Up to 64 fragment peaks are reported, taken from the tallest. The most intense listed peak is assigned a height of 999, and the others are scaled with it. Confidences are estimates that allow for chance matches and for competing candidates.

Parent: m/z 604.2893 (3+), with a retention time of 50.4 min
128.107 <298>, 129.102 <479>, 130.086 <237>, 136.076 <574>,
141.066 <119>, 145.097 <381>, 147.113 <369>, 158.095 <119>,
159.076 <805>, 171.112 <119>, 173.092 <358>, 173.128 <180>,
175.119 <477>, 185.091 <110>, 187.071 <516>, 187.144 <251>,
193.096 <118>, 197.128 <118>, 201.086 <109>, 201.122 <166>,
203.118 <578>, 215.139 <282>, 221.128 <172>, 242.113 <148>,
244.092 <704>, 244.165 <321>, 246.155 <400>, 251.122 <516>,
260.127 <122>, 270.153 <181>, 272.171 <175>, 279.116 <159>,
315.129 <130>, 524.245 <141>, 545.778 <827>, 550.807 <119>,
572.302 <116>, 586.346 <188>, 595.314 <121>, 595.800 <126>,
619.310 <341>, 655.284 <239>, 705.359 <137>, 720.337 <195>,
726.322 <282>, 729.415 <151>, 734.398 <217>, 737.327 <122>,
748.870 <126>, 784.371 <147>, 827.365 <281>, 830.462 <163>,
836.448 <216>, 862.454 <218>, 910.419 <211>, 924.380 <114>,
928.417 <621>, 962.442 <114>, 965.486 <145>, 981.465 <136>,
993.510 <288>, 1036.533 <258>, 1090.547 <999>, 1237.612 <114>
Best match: DAGASATFPMQC[+57.0215]SALRK
Reliability: near certain
Competing matches: none in contention
Formula: C75H123N23O25S2
Precursor error: -2.3 ppm
Explained intensity: 36%
Bond coverage: 9 of 16
Precursor neutral mass: 1809.846 Da
Termini: one end was not made by the enzyme
Fragment annotation:
mz,ion
129.102,y1-H2O
130.086,y1-NH3
147.113,y1
159.076,a2
187.071,b2
244.092,b3
315.129,b4
545.778,y9(2+)
619.310,y10(2+)
705.359,y12(2+)
734.398,y6
748.870,y13(2+)
862.454,y7
1090.547,y9
1237.612,y10

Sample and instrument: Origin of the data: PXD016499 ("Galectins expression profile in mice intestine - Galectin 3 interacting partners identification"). The sample was sourced from Mus musculus. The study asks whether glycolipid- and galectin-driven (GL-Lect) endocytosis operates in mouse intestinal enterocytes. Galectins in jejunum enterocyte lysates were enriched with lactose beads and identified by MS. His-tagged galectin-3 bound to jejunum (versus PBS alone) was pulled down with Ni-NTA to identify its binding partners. Sample conditions: strain: C57BL/6; material: jejunum enterocytes. The protease used was trypsin. The method of fragmentation was HCD.